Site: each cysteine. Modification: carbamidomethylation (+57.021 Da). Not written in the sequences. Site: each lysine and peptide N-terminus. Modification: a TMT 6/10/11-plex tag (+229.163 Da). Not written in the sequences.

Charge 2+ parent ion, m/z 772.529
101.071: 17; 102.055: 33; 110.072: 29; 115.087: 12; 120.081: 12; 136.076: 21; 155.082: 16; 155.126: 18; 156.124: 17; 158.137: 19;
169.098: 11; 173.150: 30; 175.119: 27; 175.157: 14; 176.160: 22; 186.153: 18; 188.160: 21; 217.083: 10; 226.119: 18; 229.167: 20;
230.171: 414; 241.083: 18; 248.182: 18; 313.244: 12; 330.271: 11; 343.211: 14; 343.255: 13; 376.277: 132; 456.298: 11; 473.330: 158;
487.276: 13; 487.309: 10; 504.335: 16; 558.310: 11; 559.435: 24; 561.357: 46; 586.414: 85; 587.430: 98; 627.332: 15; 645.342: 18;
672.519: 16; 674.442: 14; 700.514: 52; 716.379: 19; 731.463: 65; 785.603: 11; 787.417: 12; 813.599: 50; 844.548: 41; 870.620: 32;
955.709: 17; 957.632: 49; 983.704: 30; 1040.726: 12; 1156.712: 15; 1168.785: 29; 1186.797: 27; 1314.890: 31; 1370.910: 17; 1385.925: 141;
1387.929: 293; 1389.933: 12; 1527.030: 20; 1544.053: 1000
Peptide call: KLLGLGQK
P(correct): 99%
Mods: only the fixed ones
Chemical formula: C63[13C]12H133N14[15N]3O16
Calculated monoisotopic mass: 1543.0430 Da
Matched intensity: 62%
Backbone bonds with an ion: 7 of 7
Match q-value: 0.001
Source protein: Nuclear autoantigenic sperm protein (NASP, P49321)
Location: 45-52
Precursor neutral mass: 1543.043 Da
Order not shown by the fragments: none
Assignments: y1 +K 376.277, y2 +Q 504.335, y3 +G 561.357, y4 +L 674.442, y5 +G 731.463, y6 +L 844.548, y7 +L 957.632, b1 +K 587.430, b2 +L 700.514, b3 +L 813.599, b4 +G 870.620, b5 +L 983.704, b6 +G 1040.726, b7 +Q 1168.785, y2-NH3 487.309, a1 559.435, a2 672.519, a3 785.603, a5 955.709, precursor 1544.053, immonium Q 101.071, tag ion 230.171

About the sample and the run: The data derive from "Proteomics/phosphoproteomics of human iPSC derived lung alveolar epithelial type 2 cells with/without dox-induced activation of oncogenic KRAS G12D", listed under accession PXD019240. Organism of origin: Homo sapiens. Sample conditions: strain: iPSC line with NKX2-1 GFP and SFTPC tdTomato reporters; material: iPSC-derived alveolar epithelial type 2 cells; genotype: doxycycline-inducible KRAS G12D in AAVS1; extract: whole proteome; tmt mix: doxycycline vs vehicle. Peptides were generated by digestion with trypsin. Note that the instrument was Q Exactive HF-X. Note that fragments of known charge are reported as if singly charged.